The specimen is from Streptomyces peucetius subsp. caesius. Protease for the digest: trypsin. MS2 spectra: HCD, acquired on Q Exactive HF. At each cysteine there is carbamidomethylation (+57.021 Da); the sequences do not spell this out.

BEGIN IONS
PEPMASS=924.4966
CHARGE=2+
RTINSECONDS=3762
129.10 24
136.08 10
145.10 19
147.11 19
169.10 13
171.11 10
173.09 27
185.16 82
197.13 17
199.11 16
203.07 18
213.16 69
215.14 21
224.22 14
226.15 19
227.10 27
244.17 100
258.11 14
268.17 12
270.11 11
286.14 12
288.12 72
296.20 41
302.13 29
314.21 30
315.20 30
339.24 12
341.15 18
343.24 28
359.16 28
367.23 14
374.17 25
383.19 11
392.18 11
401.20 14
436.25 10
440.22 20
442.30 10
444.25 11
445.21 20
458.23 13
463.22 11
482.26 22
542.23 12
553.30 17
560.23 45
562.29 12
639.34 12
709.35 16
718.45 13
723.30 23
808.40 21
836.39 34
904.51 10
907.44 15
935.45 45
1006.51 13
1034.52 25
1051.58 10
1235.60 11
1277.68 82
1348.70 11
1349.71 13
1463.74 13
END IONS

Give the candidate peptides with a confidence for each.
VLTADAPEFADYLVVPK - 99%

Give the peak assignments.
129.10 y1-H2O, 136.08 Imm-Y, 145.10 TA-CO internal, 147.11 y1, 169.10 AP internal, 173.09 TA internal, 185.16 a2, 197.13 VP internal, 199.11 PE-CO internal, 213.16 b2, 215.14 LT internal, 226.15 y2-H2O, 227.10 PE internal, 244.17 y2, 258.11 ADA internal, 270.11 TAD-H2O internal, 288.12 TAD internal, 296.20 b3-H2O, 314.21 b3, 343.24 y3, 359.16 TADA internal, 367.23 b4-H2O, 374.17 PEF internal, 392.18 DYL internal, 401.20 LTAD internal, 442.30 y4, 444.25 y8-NH3 2+, 445.21 APEF internal, 463.22 ADYL internal, 482.26 b5-H2O, 553.30 b6-H2O, 560.23 PEFAD internal, 639.34 y11 2+, 718.45 y6, 723.30 PEFADY internal, 904.51 y8, 1051.58 y9, 1277.68 y11, 1348.70 y12, 1349.71 y12 M+1, 1463.74 y13